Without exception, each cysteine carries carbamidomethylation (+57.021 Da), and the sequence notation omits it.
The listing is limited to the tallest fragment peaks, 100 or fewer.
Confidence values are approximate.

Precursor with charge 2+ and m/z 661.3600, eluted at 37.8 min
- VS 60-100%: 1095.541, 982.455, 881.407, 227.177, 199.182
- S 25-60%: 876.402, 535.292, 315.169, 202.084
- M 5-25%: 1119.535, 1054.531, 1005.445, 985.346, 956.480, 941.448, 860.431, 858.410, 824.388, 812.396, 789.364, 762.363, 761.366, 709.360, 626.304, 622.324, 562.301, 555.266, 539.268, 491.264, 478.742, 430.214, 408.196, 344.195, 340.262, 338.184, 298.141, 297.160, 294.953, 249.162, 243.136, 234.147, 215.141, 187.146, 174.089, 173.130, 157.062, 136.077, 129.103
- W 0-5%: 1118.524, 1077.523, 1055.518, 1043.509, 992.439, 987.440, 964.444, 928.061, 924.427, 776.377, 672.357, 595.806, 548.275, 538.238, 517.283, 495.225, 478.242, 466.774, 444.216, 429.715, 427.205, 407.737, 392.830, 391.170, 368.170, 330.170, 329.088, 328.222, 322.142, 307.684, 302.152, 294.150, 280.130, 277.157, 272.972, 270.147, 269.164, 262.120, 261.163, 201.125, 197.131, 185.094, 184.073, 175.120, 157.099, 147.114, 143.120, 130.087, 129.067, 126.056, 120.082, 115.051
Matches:
- IILTGDSSPGFSK (confidence 99%)
Formula: C59H96N14O20
Protein: CREB-regulated transcription coactivator 2 (CRTC2, Q53ET0)
Measured neutral mass: 1320.705 Da
Order not fixed by the main ion series: P9-F11
Fragment annotation: 199.182 = a2 | 1095.541 = y11 | 982.455 = y10 | 227.177 = b2 | 881.407 = y9 | 535.292 = y5 | 709.360 = y7 | 215.141 = internal LT | 622.324 = y6 | 824.388 = y8 | 340.262 = b3 | 539.268 = y11-H2O 2+ | 187.146 = internal LT-CO | 129.103 = y1-H2O | 234.147 = y2 | 1077.523 = y11-H2O | 517.283 = y5-H2O | 185.094 = internal SP | 147.114 = y1 | 120.082 = Imm-F | 964.444 = y10-H2O | 595.806 = y12-H2O 2+ | 548.275 = y11 2+ | 302.152 = internal PGF | 130.087 = y1-NH3 | 157.099 = internal SP-CO | 197.131 = internal LT-H2O

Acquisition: Sample from Homo sapiens. Precursors were fragmented using HCD.